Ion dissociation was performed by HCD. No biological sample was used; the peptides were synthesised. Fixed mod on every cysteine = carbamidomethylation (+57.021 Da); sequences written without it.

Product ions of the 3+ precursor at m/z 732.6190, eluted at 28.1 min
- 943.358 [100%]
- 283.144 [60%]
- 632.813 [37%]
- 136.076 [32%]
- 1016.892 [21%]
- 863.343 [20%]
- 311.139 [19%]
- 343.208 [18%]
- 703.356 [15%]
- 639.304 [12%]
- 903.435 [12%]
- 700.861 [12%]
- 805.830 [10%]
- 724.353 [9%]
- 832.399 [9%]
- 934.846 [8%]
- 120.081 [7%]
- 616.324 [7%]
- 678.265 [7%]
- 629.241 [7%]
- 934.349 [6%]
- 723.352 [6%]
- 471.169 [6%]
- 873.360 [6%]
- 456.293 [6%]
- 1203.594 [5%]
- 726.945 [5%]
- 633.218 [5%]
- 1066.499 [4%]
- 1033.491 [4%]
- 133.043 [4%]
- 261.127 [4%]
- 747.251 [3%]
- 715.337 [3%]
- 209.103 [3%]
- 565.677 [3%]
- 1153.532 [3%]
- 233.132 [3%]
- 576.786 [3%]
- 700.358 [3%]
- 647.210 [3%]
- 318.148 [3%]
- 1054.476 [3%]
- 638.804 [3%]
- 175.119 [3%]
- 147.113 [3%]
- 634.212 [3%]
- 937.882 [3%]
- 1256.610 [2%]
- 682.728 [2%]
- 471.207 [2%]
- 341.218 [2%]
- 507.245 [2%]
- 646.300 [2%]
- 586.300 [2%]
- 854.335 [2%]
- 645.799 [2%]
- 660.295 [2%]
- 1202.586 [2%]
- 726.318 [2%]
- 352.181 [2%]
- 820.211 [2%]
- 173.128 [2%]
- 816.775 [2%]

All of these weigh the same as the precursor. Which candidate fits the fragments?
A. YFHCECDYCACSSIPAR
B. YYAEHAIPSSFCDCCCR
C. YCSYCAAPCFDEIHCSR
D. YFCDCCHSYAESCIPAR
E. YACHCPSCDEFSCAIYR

Choice D, YFCDCCHSYAESCIPAR.

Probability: 99%
Peaks accounted for:
120.081 → imm(F)
133.043 → imm(C(cam))
136.076 → imm(Y)
175.119 → y1
283.144 → a2
311.139 → b2
343.208 → y3
352.181 → y6++
456.293 → y4
471.169 → b3
565.677 → b8++
616.324 → y5
629.241 → y15+++
645.799 → y11++
646.300 → y11++ isotope
647.210 → b9++
678.265 → y16+++
682.728 → b10++
703.356 → y6
726.945 → parent-NH3+++
747.251 → b11++
805.830 → y13++
832.399 → y7
854.335 → y14-H2O++
863.343 → y14++
903.435 → y8
934.349 → y15-H2O++
934.846 → y15-NH3++
943.358 → y15++
1016.892 → y16++
1066.499 → y9
1153.532 → y10